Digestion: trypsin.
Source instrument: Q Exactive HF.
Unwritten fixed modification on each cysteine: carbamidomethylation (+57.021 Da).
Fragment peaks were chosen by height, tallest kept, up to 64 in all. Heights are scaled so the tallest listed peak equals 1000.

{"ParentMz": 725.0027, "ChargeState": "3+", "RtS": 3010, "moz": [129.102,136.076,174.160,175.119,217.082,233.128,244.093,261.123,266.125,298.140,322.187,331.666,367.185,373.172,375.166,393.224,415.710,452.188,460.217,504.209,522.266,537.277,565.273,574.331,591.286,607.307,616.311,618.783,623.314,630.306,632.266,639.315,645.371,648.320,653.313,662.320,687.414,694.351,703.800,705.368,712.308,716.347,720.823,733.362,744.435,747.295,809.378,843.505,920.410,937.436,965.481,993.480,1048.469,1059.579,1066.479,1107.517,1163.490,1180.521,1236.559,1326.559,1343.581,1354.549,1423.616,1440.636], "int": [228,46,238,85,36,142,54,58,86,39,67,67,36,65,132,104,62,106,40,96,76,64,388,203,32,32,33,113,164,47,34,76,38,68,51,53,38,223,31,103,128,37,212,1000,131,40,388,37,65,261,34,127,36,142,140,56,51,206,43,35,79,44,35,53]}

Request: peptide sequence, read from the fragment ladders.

Precursor record: m/z 725.0027 | charge 3+ | neutral mass 2171.986 Da.

For the y series, read from the C-terminus and start from water plus a proton (19.018):
y1 175.119: +156.101 = R
y2 322.187: +147.068 = F
y3 393.224: +71.037 = A
y4 522.266: +129.042 = E
y5 623.314: +101.048 = T
y6 694.351: +71.037 = A
y7 809.378: +115.027 = D
y8 937.436: +128.058 = Q
y9 1066.479: +129.043 = E
y10 1180.521: +114.042 = N
y11 1343.581: +163.060 = Y
y12 1440.636: +97.055 = P
Step from the final y ion to the whole peptide (MH+): 732.36 = a gap of unknown composition

b series (read from the N-terminus; start 1.007, a proton):
b2 266.125: +265.118 = maybe H + Q; order not shown
b ion 452.188: +186.063 = maybe W, or A + D, or E + G; order not shown
b ion 565.273: +113.085 = L/I
b ion 662.320: +97.047 = P
b ion 733.362: +71.042 = A
b ion 993.480: +260.118 = maybe L/I + M(+15.99), or P + Y; order not shown
b ion 1107.517: +114.037 = N
b ion 1236.559: +129.042 = E

Sequence with mass gaps: (265.118 Da)(186.063 Da)LPAPYNEQDATEAFR. L = Leu or Ile.

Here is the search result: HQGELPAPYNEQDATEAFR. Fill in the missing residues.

HQ weighs 265.117, for the gap of 265.118.
GE weighs 186.064, for the gap of 186.063.
Whole peptide: calculated 2171.987 Da, measured 2171.986.

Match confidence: 99%
Fragment ions: 175.119 is y1 +R | 322.187 is y2 +F | 393.224 is y3 +A | 522.266 is y4 +E | 623.314 is y5 +T | 694.351 is y6 +A | 809.378 is y7 +D | 937.436 is y8 +Q | 1066.479 is y9 +E | 1180.521 is y10 +N | 1343.581 is y11 +Y | 1440.636 is y12 +P | 720.823 is y12^2+ | 266.125 is b2 +HQ | 452.188 is b4 +GE | 565.273 is b5 +L | 662.320 is b6 +P | 331.666 is b6^2+ | 733.362 is b7 +A | 367.185 is b7^2+ | 415.710 is b8^2+ +P | 993.480 is b9 +Y | 1107.517 is b10 +N | 1236.559 is b11 +E | 618.783 is b11^2+ | 920.410 is y8-NH3 | 460.217 is y8-H2O^2+ | 1048.469 is y9-H2O | 1163.490 is y10-NH3 | 1326.559 is y11-NH3 | 1423.616 is y12-NH3 | 712.308 is y12-NH3^2+ | 537.277 is a5 | 705.368 is a7 | 965.481 is a9 | 233.128 is int. PY-CO | 244.093 is int. NE | 261.123 is int. PY | 373.172 is int. ATEA | 375.166 is int. PYN | 504.209 is int. PYNE | 632.266 is int. PYNEQ | 747.295 is int. PYNEQD | 136.076 is immonium Y